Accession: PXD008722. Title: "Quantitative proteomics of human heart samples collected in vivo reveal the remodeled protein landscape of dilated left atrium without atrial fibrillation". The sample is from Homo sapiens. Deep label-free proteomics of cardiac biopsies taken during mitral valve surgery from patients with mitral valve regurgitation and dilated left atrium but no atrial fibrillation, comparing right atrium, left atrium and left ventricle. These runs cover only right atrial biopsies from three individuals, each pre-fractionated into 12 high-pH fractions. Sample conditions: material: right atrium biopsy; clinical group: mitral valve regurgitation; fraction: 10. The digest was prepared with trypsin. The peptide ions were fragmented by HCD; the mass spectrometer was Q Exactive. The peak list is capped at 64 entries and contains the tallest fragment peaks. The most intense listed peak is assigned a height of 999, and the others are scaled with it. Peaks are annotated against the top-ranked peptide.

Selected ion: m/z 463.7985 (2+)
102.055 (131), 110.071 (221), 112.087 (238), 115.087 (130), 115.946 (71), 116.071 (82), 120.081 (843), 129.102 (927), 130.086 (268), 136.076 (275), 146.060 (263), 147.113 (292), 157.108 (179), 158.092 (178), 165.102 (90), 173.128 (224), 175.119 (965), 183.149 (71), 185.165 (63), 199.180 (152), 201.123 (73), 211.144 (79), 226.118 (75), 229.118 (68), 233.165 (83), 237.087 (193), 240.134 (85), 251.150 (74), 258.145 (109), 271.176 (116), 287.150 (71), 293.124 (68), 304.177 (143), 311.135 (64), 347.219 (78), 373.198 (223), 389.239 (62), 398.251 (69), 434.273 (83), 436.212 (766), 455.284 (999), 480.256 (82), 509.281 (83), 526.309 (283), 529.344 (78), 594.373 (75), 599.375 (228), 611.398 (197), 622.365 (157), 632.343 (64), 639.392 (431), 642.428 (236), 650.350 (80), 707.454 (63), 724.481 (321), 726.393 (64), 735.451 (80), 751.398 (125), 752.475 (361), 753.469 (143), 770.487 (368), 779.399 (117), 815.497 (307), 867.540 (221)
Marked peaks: precursor-NH3²⁺ at 455.284, y(1) at 175.119, b(5) at 639.392, y(6) at 770.487, b(6) at 752.475, a(6) at 724.481, b(4) at 526.309, imm(R-NH3) at 112.087, y(5) at 642.428, a(5) at 611.398, y(1)-H2O at 157.108, y(1)-NH3 at 158.092, b(5)-NH3 at 622.365, y(2)-NH3 at 271.176, b(4)-NH3 at 509.281, b(6)-NH3 at 735.451, y(4) at 529.344, b(3) at 398.251
Possible identities:
* RQLQLLR - fairly high, 95%
PTMs: none
Formula: C40H75N15O10
Mass error: +0.3 ppm
Matched intensity: 40%
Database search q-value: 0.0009
Observed mass: 925.582 Da
Order not shown by the fragments: none